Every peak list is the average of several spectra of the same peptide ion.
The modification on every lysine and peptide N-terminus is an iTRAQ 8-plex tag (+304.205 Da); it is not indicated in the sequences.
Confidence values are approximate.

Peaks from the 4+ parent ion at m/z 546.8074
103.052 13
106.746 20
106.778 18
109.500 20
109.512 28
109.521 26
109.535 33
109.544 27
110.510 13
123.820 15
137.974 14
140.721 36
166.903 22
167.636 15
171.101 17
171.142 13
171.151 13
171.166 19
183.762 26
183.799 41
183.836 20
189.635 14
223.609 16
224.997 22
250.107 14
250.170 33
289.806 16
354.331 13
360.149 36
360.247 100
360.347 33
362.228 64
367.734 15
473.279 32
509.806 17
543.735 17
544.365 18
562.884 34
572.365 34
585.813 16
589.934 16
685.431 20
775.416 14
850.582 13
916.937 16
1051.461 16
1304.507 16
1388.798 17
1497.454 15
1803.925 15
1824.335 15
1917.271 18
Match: GPIIFNPPQSAADVAQVR
Posterior probability: 0.60
Peak identities:
103.052 13 unknown
106.746 20 unknown
106.778 18 unknown
109.500 20 unknown
109.512 28 unknown
109.521 26 unknown
109.535 33 unknown
109.544 27 unknown
110.510 13 unknown
123.820 15 unknown
137.974 14 unknown
140.721 36 unknown
166.903 22 unknown
167.636 15 unknown
171.101 17 unknown
171.142 13 unknown
171.151 13 unknown
171.166 19 unknown
183.762 26 unknown
183.799 41 unknown
183.836 20 unknown
189.635 14 unknown
223.609 16 unknown
224.997 22 unknown
250.107 14 unknown
250.170 33 unknown
289.806 16 unknown
354.331 13 unknown
360.149 36 unknown
360.247 100 unknown
360.347 33 unknown
362.228 64 b1
367.734 15 unknown
473.279 32 y4
509.806 17 unknown
543.735 17 unknown
544.365 18 a3
562.884 34 unknown
572.365 34 b3
585.813 16 unknown
589.934 16 unknown
685.431 20 b4
775.416 14 unknown
850.582 13 unknown
916.937 16 unknown
1051.461 16 unknown
1304.507 16 unknown
1388.798 17 unknown
1497.454 15 unknown
1803.925 15 unknown
1824.335 15 unknown
1917.271 18 unknown

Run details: Sample origin: Arabidopsis thaliana. Dissociation method: HCD.